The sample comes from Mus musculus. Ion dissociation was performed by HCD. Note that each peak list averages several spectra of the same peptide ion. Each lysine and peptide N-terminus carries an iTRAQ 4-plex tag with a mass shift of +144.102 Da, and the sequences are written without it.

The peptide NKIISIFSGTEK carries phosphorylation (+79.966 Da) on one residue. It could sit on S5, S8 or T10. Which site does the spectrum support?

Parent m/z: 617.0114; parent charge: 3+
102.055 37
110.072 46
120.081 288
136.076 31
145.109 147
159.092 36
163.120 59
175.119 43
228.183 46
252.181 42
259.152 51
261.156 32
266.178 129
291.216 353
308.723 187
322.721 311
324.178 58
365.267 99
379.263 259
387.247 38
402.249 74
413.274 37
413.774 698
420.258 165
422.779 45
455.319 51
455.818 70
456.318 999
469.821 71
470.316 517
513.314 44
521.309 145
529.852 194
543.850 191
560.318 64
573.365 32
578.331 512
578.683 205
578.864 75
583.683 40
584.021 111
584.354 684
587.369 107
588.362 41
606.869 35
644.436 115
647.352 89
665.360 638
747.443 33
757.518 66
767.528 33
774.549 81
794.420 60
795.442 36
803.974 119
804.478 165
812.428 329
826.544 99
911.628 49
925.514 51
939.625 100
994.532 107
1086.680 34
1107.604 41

The peptide is NKIIS[Phospho]IFSGTEK, with the modification on S5. Judged by y5 at 665.360, y6 at 812.428 and y7 at 925.514, the fit is to S5 and not to S8. A modification at S5 accounts for y4 at 578.331, y5 at 665.360 and y6 at 812.428, whereas one at T10 does not.

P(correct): 99%
Marked peaks: 291.216 y1, 420.258 y2, 521.309 y3, 261.156 y3²⁺, 578.331 y4, 665.360 y5, 812.428 y6, 925.514 y7, 259.152 b1, 266.178 b2²⁺, 644.436 b3, 322.721 b3²⁺, 757.518 b4, 379.263 b4²⁺, 402.249 y2-H2O, 560.318 y4-H2O, 647.352 y5-H2O, 324.178 y5-H2O²⁺, 794.420 y6-H2O, 994.532 y8-H3PO4, 826.544 b5-H3PO4, 413.774 b5-H3PO4²⁺, 939.625 b6-H3PO4, 470.316 b6-H3PO4²⁺, 543.850 b7-H3PO4²⁺, 587.369 b8-H3PO4²⁺, 584.354 p-H3PO4³⁺, 102.055 imm. E, 120.081 imm. F, 145.109 cleaved tag